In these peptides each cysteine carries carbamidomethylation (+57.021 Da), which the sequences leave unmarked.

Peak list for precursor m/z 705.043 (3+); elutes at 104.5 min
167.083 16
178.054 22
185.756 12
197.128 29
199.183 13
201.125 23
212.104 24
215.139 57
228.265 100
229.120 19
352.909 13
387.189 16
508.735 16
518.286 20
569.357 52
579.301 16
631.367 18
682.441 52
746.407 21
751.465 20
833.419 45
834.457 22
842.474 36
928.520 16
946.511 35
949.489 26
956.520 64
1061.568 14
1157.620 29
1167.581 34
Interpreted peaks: 518.286 y_4 | 631.367 y_5 +I | 746.407 y_6 +D | 833.419 y_7 +S | 946.511 y_8 +L | 1157.620 y_10 +PN | 579.301 y_10 2+ | 569.357 b_4 | 682.441 b_5 +L | 842.474 b_6 +C | 956.520 b_7 +N | 387.189 y_3-H2O | 928.520 a_7 | 201.125 internal-LS | 212.104 internal-NP | 229.120 internal-DI
Leading candidate: RWLLLCNPNLSDIIEEK (0.99)
Elemental formula: C94H153N25O28S; Backbone bonds with an ion: 9 of 16; Measured neutral mass: 2112.107 Da; Order taken from the database: R1-L4, P8-N9, I14-K17

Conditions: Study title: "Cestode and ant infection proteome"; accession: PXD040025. Sample origin: Temnothorax nylanderi. Haemolymph in ammonium bicarbonate, reduced (DTT), alkylated (iodoacetamide), LysC/trypsin digested, C18 StageTip; nanoLC 50 cm C18, 90 min gradient, Orbitrap Exploris 480 Top20 DDA with HCD. Proteolytic enzyme: trypsin. Dissociation method: HCD.